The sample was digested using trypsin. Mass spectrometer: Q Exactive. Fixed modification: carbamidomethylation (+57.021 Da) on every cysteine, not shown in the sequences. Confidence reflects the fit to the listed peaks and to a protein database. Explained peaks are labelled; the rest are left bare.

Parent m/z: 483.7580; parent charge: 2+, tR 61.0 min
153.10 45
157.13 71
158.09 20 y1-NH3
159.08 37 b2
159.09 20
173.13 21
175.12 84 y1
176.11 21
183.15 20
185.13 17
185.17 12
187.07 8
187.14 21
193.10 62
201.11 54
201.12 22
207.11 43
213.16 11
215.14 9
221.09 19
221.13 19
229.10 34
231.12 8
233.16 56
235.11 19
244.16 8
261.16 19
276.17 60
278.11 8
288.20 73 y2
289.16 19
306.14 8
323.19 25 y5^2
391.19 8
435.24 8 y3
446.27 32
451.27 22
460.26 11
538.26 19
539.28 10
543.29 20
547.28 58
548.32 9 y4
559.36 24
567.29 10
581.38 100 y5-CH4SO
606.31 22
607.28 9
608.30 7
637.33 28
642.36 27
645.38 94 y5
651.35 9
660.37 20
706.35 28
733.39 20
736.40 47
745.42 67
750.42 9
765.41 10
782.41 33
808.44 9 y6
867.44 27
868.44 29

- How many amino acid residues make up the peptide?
  A total of 8 residues.

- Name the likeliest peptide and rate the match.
  TGYPLM[+15.9949]IR
Probability correct: 0.99
Close rivals: none close

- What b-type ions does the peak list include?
  b2.

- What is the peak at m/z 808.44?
  The ion observed at m/z 808.44 is y6. It represents the last 6 residues (YPLMIR), charge 1+.